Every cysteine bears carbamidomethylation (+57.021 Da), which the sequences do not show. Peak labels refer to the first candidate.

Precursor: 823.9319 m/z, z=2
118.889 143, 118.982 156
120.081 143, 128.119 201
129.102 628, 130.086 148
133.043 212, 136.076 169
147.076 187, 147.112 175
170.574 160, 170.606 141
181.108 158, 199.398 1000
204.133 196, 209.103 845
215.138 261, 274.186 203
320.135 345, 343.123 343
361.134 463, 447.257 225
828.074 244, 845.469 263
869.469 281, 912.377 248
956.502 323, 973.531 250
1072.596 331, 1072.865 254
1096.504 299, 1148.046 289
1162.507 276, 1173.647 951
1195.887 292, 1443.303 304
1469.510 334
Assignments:
129.10	y1-H2O
130.09	y1-NH3
147.11	y1
204.13	y2
343.12	b4-H2O
361.13	b4
447.26	y4
845.47	y8
956.50	y9-NH3
973.53	y9
1072.60	y10
1173.65	y11
Interpretation: SGDTITVQLEGVKDGK
How sure: firm
Modified residues: none; Elemental formula: C69H119N19O27; Explained intensity: 38%; Taxon: Schistosoma mansoni; Measured neutral mass: 1645.849 Da; Residues whose order the peaks leave open: S1-T4, L9-V12, K13-D14

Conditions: Taxonomy: Schistosoma mansoni. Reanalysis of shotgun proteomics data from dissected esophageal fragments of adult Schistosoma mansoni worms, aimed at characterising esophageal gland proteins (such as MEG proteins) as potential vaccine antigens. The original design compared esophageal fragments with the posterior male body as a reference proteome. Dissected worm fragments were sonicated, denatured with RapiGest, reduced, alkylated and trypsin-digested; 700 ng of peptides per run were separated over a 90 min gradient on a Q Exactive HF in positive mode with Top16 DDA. The sample: material: esophageal fragment of adult worm; time: adult, 45 days after mouse infection. The protein sample was treated with trypsin for digestion. Measured on Q Exactive HF.